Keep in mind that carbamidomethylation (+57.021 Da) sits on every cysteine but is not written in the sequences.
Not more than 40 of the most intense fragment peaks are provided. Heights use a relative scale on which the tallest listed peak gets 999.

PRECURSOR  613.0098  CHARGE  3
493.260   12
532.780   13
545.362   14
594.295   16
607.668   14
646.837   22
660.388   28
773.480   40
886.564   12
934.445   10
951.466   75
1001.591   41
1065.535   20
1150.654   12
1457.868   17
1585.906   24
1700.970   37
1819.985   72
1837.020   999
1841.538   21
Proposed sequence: HNQLTNKDILDILATK
Conf.: 99%
Next best: none
Molecular formula: C80H137N23O26
Theoretical neutral mass: 1836.0105 Da
Share of listed intensity explained: 88%
Bond coverage: 9 of 15
Precursor neutral mass: 1836.008 Da
Order taken from the database: H1-N2, N6-K7, I12-K16
Marked peaks: 545.36 (y5); 660.39 (y6); 773.48 (y7); 886.56 (y8); 1001.59 (y9); 1457.87 (y13); 1585.91 (y14); 493.26 (b4); 594.30 (b5); 951.47 (b8); 532.78 (b9^2+); 646.84 (b11^2+); 934.45 (b8-17); 1837.02 (precursor)

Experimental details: Organism of origin: Flavobacterium johnsoniae. Membranes pelleted by ultracentrifugation, inner membrane solubilized with N-lauroylsarcosine; FASP trypsin digestion; nanoElute2 60 min gradient, C18 25 cm column; timsTOF Pro PASEF; PEAKS label-free quantification. Proteins were digested with trypsin. Mass spectrometer: timsTOF Pro.